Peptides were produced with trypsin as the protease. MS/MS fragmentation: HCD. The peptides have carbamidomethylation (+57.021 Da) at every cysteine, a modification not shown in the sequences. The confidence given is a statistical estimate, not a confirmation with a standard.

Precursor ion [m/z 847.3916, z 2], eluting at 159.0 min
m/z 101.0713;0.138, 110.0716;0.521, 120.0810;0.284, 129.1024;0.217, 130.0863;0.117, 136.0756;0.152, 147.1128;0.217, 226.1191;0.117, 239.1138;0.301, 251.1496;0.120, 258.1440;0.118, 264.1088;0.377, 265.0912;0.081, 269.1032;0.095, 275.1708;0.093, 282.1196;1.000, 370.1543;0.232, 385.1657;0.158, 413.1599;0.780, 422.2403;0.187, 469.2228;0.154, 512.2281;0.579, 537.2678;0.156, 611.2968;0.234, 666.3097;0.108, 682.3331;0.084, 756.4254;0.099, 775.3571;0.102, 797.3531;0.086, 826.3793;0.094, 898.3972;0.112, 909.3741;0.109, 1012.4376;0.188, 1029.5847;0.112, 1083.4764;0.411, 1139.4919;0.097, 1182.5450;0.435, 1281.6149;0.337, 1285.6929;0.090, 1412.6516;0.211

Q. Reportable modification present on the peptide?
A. Yes, the peptide has carbamylation on the N-terminus.

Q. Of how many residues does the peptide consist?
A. Length: 14 residues.

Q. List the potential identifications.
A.
  [Carbamyl]-THMVVANTMEDFQK (firm)

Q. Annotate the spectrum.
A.
imm Q	101.0713
imm H	110.0716
imm F	120.0810
y1-H2O+	129.1024
y1-NH3+	130.0863
y1+	147.1128
y2-NH3+	258.1440
b2-H2O+	264.1088
y2+	275.1708
b2+	282.1196
a3+	385.1657
b3+	413.1599
y3+	422.2403
b4+	512.2281
y4+	537.2678
b5+	611.2968
y5+	666.3097
b6+	682.3331
y13++	775.3571
y6+	797.3531
y7+	898.3972
y8+	1012.4376
y9+	1083.4764
b10-H2O+	1139.4919
y10+	1182.5450
y11+	1281.6149
y12+	1412.6516

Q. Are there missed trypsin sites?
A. Missed sites: 0.